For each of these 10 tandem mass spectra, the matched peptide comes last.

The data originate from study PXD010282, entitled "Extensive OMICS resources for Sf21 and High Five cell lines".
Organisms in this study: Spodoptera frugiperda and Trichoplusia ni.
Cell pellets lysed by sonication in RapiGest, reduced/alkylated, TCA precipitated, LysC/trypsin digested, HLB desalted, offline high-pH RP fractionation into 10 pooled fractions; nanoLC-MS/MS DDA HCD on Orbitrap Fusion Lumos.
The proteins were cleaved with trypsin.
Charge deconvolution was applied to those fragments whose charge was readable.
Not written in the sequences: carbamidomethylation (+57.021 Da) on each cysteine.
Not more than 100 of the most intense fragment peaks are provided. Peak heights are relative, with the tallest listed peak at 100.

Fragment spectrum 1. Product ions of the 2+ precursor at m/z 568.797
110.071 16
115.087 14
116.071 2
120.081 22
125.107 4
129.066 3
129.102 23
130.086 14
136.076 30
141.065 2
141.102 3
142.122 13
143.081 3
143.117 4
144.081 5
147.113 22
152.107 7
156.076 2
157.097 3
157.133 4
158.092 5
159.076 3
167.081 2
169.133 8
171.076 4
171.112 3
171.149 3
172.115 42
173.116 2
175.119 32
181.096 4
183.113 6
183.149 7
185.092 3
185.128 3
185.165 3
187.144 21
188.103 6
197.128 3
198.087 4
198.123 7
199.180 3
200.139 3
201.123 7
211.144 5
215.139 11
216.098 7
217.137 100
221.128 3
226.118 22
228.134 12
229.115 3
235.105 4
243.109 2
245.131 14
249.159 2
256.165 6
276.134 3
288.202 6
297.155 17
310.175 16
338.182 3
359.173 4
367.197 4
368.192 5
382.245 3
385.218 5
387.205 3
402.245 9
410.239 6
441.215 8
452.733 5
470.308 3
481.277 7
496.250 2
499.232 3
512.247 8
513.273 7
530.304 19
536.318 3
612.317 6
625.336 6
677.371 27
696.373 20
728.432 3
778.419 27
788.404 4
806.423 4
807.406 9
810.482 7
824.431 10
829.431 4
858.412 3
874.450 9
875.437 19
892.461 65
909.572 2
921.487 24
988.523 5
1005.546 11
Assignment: MLNTFQNLR [99%]
Elemental formula: C49H81N15O14S
Monoisotopic mass: 1135.5808 Da
Neutral mass: 1135.579 Da
Peak assignments: 217.137 a2, 892.461 y7, 175.119 y1, 778.419 y6, 677.371 y5, 120.081 imm F, 875.437 y7-NH3, 530.304 y4, 245.131 b2, 1005.546 y8, 874.450 y7-H2O, 402.245 y3, 513.273 y4-NH3, 288.202 y2, 158.092 y1-NH3, 988.523 y8-NH3, 385.218 y3-NH3, 359.173 b3

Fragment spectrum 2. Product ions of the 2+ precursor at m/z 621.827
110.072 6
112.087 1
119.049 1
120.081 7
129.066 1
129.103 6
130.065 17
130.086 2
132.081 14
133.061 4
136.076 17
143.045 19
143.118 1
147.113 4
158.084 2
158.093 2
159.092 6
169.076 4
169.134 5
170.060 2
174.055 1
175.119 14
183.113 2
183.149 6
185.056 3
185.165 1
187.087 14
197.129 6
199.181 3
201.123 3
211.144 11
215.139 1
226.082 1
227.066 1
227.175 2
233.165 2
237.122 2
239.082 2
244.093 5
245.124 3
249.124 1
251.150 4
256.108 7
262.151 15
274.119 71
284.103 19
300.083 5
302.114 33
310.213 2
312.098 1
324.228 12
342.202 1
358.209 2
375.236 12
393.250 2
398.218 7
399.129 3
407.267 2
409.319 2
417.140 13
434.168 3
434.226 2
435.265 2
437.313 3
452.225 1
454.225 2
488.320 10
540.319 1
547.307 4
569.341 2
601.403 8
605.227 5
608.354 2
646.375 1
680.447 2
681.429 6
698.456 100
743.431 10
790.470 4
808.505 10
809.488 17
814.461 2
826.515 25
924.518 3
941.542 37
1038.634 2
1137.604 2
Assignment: DWDQPLLISR [99%]
Elemental formula: C56H87N15O17
Monoisotopic mass: 1241.6404 Da
Neutral mass: 1241.639 Da
Peak assignments: 698.456 y6, 274.119 a2, 941.542 y8, 302.114 b2, 826.515 y7, 284.103 b2-H2O, 809.488 y7-NH3, 262.151 y2, 175.119 y1, 417.140 b3, 375.236 y3, 324.228 internal PLL, 211.144 internal PL, 488.320 y4, 808.505 y7-H2O, 601.403 y5, 183.149 internal PL-CO, 159.092 imm W, 681.429 y6-NH3, 244.093 internal DQ, 924.518 y8-NH3, 245.124 y2-NH3, 201.123 internal IS, 199.181 internal LL-CO, 437.313 internal PLLI, 399.129 b3-H2O, 680.447 y6-H2O, 358.209 y3-NH3, 158.093 y1-NH3, 227.175 internal LL, 183.113 internal IS-H2O, 112.087 imm R-NH3

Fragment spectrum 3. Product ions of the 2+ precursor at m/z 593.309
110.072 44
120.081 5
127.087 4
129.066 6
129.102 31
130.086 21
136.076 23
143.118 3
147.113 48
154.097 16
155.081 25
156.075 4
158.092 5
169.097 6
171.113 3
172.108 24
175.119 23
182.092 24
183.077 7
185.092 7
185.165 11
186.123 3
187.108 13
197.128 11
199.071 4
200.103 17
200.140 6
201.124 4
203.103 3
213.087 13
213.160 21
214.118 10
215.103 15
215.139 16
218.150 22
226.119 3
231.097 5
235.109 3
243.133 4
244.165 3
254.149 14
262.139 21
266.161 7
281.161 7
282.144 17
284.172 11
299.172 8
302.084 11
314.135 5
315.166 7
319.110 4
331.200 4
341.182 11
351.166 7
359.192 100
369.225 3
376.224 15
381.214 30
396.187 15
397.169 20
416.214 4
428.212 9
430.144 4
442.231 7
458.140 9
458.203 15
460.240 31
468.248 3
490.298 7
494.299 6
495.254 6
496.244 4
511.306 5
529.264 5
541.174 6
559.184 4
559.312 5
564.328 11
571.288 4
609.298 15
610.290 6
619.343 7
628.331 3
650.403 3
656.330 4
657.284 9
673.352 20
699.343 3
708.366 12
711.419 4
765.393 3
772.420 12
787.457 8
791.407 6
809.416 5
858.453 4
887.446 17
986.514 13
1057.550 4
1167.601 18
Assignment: QAVDVNVTPDK [99%]
Elemental formula: C50H84N14O19
Monoisotopic mass: 1184.6037 Da
Neutral mass: 1184.603 Da
Peak assignments: 359.192 y3, 147.113 y1, 460.240 y4, 129.102 y1-H2O, 172.108 a2, 182.092 b2-H2O, 262.139 y2, 130.086 y1-NH3, 397.169 b4-NH3, 673.352 y6, 887.446 y8, 200.103 b2, 282.144 b3-NH3, 396.187 b4-H2O, 215.103 internal VD, 609.298 b6-H2O, 187.108 internal VD-CO, 986.514 y9, 213.087 internal PD, 772.420 y7, 708.366 b7-H2O, 341.182 y3-H2O, 214.118 internal VN, 428.212 internal VDVN, 299.172 b3, 185.092 internal PD-CO, 183.077 b2-NH3, 442.231 y4-H2O, 281.161 b3-H2O, 315.166 internal NVT, 495.254 b5-H2O, 559.312 y5, 809.416 b8-H2O, 314.135 internal TPD, 496.244 b5-NH3, 201.124 internal VT, 1057.550 y10, 656.330 y6-NH3, 171.113 internal AV, 186.123 internal VN-CO, 143.118 internal AV-CO

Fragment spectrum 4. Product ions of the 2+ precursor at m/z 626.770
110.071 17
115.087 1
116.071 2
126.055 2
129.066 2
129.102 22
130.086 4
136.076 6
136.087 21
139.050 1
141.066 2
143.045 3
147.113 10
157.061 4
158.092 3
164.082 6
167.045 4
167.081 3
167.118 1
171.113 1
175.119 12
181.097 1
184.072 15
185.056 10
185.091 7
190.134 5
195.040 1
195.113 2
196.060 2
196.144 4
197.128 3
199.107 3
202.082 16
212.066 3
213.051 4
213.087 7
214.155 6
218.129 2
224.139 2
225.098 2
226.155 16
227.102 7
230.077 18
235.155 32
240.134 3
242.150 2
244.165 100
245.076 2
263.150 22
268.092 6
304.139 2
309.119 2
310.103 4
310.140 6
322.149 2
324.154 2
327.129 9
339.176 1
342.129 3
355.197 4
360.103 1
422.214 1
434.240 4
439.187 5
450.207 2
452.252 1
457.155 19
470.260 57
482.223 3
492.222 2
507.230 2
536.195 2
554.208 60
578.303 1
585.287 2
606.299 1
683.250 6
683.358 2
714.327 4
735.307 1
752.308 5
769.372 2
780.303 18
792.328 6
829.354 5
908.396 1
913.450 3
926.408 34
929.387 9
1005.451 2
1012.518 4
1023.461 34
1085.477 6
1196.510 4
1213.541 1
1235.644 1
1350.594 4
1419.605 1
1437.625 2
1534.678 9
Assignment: NDPPDEDPEPK [99%]
Elemental formula: C52H77N13O23
Monoisotopic mass: 1251.5255 Da
Neutral mass: 1251.525 Da
Peak assignments: 244.165 y2, 554.208 internal PPDED, 470.260 y4, 926.408 y8, 1023.461 y9, 129.102 y1-H2O, 457.155 internal PDED, 230.077 b2, 202.082 a2, 226.155 y2-H2O, 147.113 y1, 327.129 b3, 683.250 internal PDEDPE, 310.140 internal DPP, 829.354 y7, 714.327 y6, 213.051 b2-NH3, 130.086 y1-NH3, 310.103 b3-NH3, 355.197 y3-H2O, 342.129 internal PDE, 212.066 b2-H2O, 585.287 y5, 309.119 b3-H2O, 1005.451 y9-H2O, 324.154 internal PEP, 360.103 internal DED, 908.396 y8-H2O, 452.252 y4-H2O

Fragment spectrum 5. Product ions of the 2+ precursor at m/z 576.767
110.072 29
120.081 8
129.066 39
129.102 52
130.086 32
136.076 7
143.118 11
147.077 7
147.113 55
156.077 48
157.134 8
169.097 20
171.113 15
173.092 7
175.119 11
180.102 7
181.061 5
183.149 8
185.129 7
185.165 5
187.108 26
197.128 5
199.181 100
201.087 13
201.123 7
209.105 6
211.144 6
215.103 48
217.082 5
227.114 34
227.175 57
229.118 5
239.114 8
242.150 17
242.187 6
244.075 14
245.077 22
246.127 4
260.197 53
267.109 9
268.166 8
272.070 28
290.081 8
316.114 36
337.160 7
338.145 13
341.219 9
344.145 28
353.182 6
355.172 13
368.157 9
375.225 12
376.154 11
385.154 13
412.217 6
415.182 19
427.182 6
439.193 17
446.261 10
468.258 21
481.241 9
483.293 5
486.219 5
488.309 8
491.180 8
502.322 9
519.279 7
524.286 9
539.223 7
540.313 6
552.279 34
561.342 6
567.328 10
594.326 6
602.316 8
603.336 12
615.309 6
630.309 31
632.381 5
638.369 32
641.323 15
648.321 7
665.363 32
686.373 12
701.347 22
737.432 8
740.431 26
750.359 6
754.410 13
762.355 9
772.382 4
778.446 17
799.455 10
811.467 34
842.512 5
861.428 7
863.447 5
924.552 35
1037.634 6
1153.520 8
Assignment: ECLM(ox)DLDLK [90%]
Elemental formula: C47H81N11O18S2
Monoisotopic mass: 1151.5202 Da
Neutral mass: 1151.519 Da
Peak assignments: 147.113 y1, 260.197 y2, 129.102 y1-H2O, 130.086 y1-NH3, 272.070 b2-H2O, 385.154 b3-H2O, 375.225 y3, 686.373 y6-CH4SO, 603.336 y5, 799.455 y7-CH4SO, 488.309 y4, 290.081 b2, 242.187 y2-H2O, 863.447 y7

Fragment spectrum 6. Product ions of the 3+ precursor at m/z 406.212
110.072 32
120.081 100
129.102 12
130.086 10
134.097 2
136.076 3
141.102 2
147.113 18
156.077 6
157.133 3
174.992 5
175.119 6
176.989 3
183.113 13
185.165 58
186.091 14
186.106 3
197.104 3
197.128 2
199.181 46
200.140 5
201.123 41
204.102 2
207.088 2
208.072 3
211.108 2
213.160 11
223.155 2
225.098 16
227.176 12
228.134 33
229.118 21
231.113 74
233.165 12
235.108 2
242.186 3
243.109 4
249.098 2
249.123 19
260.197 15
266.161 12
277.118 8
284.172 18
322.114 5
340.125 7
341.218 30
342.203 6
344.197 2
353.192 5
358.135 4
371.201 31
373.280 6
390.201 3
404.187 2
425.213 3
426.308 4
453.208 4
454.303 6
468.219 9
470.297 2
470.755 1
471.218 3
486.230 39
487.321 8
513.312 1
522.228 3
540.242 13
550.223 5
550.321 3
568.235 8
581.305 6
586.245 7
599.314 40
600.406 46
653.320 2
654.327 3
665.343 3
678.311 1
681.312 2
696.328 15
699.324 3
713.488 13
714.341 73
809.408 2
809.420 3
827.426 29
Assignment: EFLLDLDSHK [99%]
Elemental formula: C55H85N13O18
Monoisotopic mass: 1215.6136 Da
Neutral mass: 1215.614 Da
Peak assignments: 120.081 imm F, 714.341 y6, 199.181 internal LL-CO, 201.123 internal LD-CO, 599.314 y5, 486.230 y4, 110.072 imm H, 371.201 y3, 827.426 y7, 229.118 internal LD, 249.123 a2, 284.172 y2, 147.113 y1, 225.098 internal SH, 696.328 y6-H2O, 266.161 y2-H2O, 227.176 internal LL, 129.102 y1-H2O, 130.086 y1-NH3, 468.219 y4-H2O, 277.118 b2, 340.125 internal DSH, 581.305 y5-H2O, 342.203 internal LLD, 353.192 y3-H2O, 322.114 internal DSH-H2O, 453.208 internal LDSH, 186.106 y3 2+, 197.104 internal SH-CO, 390.201 b3, 809.420 y7-H2O, 235.108 y4-NH3 2+, 207.088 internal SH-H2O, 470.755 y8 2+

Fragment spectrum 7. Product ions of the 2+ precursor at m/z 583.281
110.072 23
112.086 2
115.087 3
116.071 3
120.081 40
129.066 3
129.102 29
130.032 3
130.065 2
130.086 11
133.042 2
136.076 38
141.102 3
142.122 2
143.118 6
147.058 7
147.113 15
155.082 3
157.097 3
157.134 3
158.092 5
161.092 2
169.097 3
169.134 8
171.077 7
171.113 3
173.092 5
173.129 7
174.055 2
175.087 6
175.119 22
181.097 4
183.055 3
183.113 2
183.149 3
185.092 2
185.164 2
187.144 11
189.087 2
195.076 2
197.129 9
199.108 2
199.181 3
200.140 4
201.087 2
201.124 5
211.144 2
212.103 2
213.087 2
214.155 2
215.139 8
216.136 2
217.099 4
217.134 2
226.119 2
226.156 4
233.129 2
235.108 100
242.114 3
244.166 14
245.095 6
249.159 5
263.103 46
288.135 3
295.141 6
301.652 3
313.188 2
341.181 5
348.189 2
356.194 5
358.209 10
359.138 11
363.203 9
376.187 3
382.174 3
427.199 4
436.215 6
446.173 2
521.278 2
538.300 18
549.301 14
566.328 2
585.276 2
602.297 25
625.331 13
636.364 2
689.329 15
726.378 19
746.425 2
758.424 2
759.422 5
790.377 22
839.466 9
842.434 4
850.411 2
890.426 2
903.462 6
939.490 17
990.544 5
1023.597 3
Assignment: DFLTSPM(ox)NPK [99%]
Elemental formula: C51H80N12O17S
Monoisotopic mass: 1164.5485 Da
Neutral mass: 1164.547 Da
Peak assignments: 235.108 a2, 263.103 b2, 120.081 imm F, 129.102 y1-H2O, 602.297 y5, 790.377 y7, 726.378 y7-CH4SO, 538.300 y5-CH4SO, 689.329 y6, 147.113 y1, 244.166 y2, 625.331 y6-CH4SO, 187.144 internal LT-CO, 130.086 y1-NH3, 359.138 internal PM(ox)N, 358.209 y3, 197.129 internal LT-H2O, 839.466 y8-CH4SO, 215.139 internal LT, 171.077 internal TS-H2O, 245.095 b2-H2O, 903.462 y8, 341.181 y3-NH3, 226.156 y2-H2O, 376.187 b3, 157.097 internal SP-CO, 301.652 y5 2+, 585.276 y5-NH3, 185.092 internal SP, 212.103 internal NP, 189.087 internal TS, 161.092 internal TS-CO, 446.173 internal SPM(ox)N, 348.189 a3

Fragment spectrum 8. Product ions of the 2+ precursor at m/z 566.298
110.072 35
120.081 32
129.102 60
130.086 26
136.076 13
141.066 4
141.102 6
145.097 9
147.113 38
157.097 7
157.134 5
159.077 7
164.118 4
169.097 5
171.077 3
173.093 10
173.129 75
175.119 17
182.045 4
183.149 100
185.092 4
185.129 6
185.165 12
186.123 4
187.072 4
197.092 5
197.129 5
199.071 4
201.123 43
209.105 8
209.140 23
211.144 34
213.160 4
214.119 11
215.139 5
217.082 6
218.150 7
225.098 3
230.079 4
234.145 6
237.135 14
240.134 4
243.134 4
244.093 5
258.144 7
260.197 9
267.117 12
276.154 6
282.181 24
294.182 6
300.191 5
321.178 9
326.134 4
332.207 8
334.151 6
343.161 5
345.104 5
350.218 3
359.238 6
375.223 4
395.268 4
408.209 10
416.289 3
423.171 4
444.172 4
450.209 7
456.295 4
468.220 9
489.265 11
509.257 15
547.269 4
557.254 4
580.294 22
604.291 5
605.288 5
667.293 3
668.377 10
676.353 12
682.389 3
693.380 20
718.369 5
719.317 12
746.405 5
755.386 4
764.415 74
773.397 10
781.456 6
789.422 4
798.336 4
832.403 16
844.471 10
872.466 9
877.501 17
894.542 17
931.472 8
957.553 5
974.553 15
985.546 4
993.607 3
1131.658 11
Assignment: SLVLDDNVEK [99%]
Elemental formula: C48H82N12O19
Monoisotopic mass: 1130.5819 Da
Neutral mass: 1130.581 Da
Peak assignments: 173.129 a2, 129.102 y1-H2O, 201.123 b2, 147.113 y1, 130.086 y1-NH3, 282.181 b3-H2O, 832.403 y7, 719.317 y6, 489.265 y4, 931.472 y8, 258.144 y2-H2O, 276.154 y2, 343.161 internal NVE, 300.191 b3, 604.291 y5, 345.104 internal DDN, 395.268 b4-H2O, 444.172 internal DDNV, 375.223 y3

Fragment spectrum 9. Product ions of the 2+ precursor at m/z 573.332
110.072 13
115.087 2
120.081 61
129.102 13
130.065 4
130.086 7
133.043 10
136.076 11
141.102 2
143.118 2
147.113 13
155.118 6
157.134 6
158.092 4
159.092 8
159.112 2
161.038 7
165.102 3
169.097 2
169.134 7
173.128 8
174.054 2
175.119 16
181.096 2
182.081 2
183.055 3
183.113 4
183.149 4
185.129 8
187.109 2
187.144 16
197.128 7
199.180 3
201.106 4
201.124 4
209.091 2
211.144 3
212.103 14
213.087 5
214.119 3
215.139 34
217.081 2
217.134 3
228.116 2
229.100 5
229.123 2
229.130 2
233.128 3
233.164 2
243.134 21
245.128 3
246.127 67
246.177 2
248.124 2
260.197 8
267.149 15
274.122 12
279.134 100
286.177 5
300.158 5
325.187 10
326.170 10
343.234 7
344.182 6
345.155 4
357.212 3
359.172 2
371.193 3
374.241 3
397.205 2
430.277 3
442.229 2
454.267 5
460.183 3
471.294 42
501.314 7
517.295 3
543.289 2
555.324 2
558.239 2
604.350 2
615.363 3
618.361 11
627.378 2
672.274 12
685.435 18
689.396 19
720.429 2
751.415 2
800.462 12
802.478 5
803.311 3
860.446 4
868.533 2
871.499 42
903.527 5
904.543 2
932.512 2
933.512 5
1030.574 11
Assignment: LETIAFPNLK [99%]
Elemental formula: C54H88N12O15
Monoisotopic mass: 1144.6492 Da
Neutral mass: 1144.649 Da
Peak assignments: 120.081 imm F, 471.294 y4, 215.139 a2, 243.134 b2, 689.396 y6, 147.113 y1, 129.102 y1-H2O, 618.361 y5, 326.170 b3-H2O, 325.187 internal PNL, 260.197 y2, 130.086 y1-NH3, 344.182 b3, 454.267 y4-NH3, 903.527 y8, 802.478 y7, 286.177 internal TIA, 357.212 y3-NH3, 374.241 y3, 359.172 internal FPN

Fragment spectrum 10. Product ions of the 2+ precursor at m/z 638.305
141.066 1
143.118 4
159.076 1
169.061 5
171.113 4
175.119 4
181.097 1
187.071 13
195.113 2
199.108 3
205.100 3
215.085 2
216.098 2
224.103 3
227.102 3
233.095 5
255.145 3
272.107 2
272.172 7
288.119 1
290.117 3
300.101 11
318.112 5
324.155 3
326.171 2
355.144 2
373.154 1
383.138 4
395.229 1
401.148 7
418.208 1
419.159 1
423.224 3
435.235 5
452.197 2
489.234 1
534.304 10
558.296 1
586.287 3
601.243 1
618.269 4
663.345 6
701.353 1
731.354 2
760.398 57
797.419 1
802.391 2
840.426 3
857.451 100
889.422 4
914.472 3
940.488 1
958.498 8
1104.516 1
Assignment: EGMTPPEVYPR [99%]
Elemental formula: C56H86N14O18S
Monoisotopic mass: 1274.5965 Da
Species: Spodoptera frugiperda
Neutral mass: 1274.595 Da
Peak assignments: 857.451 y7, 760.398 y6, 187.071 b2, 300.101 b3-H2O, 534.304 y4, 958.498 y8, 401.148 b4-H2O, 272.172 y2, 663.345 y5, 233.095 internal MT, 435.235 y3, 318.112 b3, 169.061 b2-H2O, 171.113 internal TP-CO, 175.119 y1, 290.117 a3, 227.102 internal PE, 840.426 y7-NH3, 255.145 y2-NH3, 205.100 internal MT-CO, 199.108 internal TP, 586.287 internal PPEVY, 324.155 internal PPE, 423.224 internal PPEV, 215.085 internal MT-H2O, 326.171 internal PEV, 195.113 internal PP, 181.097 internal TP-H2O, 159.076 a2, 419.159 b4, 489.234 internal PEVY, 940.488 y8-H2O, 418.208 y3-NH3